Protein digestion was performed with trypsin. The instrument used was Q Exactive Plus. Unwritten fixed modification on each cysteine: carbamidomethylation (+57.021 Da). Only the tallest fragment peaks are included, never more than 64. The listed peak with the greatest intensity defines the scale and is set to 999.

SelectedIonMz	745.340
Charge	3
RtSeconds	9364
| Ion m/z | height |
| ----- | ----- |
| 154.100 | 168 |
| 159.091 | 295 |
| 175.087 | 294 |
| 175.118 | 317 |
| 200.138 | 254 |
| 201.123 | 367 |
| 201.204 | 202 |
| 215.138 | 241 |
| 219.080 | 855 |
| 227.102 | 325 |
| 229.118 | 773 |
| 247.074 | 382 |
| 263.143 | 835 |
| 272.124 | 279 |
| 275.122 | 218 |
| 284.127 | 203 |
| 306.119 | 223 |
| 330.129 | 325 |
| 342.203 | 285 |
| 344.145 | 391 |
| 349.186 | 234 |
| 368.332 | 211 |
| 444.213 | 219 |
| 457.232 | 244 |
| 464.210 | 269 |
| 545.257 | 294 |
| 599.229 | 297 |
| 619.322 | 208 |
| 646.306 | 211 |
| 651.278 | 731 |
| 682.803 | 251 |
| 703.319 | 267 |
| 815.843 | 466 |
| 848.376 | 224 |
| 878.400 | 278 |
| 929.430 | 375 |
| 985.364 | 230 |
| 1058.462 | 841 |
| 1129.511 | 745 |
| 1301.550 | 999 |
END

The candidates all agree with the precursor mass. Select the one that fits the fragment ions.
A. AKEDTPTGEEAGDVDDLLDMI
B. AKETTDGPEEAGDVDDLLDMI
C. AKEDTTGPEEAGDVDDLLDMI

C, i.e. AKEDTTGPEEAGDVDDLLDMI.

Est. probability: 0.99
Annotation:
1301.550	b13
219.080	internal-DM-CO
1058.462	b10
263.143	y2
229.118	internal-DL
1129.511	b11
651.278	b13²⁺
815.843	b16²⁺
344.145	internal-DDL
247.074	internal-DM
929.430	b9
201.123	internal-DL-CO
227.102	internal-PE
330.129	internal-EEA
599.229	internal-PEEAGD
545.257	b5
342.203	internal-DLL
272.124	internal-GDV
703.319	b7
200.138	b2
457.232	internal-DDLL
444.213	b4
646.306	b6
284.127	internal-GPE